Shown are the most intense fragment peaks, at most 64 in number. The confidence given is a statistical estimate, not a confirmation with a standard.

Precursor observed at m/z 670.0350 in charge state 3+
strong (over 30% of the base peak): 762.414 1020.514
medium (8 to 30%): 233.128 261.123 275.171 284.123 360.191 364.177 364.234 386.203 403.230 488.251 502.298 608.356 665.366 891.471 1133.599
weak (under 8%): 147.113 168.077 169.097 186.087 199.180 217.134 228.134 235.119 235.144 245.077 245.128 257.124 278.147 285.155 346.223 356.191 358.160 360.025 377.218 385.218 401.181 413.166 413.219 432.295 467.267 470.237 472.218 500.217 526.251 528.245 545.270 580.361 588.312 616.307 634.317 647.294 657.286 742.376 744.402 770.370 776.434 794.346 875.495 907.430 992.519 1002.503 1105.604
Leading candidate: LIHPFPADELLPYVQGAK, 99%
Elemental formula: C96H146N22O25 | Explained intensity: 89% | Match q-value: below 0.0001 | Species: Priestia megaterium
Ion assignments: y7 at 762.414; b9 at 1020.514; PY internal at 261.123; y5 at 502.298; PY-CO internal at 233.128; b3 at 364.234; y4-NH3 at 386.203; y6 at 665.366; b10 at 1133.599; b5 at 608.356; PAD internal at 284.123; b8 at 891.471; y3 at 275.171; PYV internal at 360.191; y4 at 403.230; PYVQ internal at 488.251; y4-H2O at 385.218; PFPAD internal at 528.245; DE internal at 245.077; PADE internal at 413.166; y8 at 875.495; PYVQGA internal at 616.307; QGA internal at 257.124; b3-H2O at 346.223; y1 at 147.113; a9 at 992.519; PFPADE internal at 657.286; PF-CO internal at 217.134; PADEL internal at 526.251; PF internal at 245.128; HP internal at 235.119; VQ internal at 228.134; a10 at 1105.604; VQG internal at 285.155; PA internal at 169.097; b9-H2O at 1002.503; a5 at 580.361; PYVQG internal at 545.270; VQGA internal at 356.191; DEL internal at 358.160; a2 at 199.180; QG internal at 186.087; PFPA internal at 413.219

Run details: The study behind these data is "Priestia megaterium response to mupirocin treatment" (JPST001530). The sample is from Priestia megaterium NBRC 15308 = ATCC 14581. Recorded for this sample: strain: NBRC 15308 (ATCC 14581). The proteins underwent trypsin digestion. The peptides were measured on Q Exactive.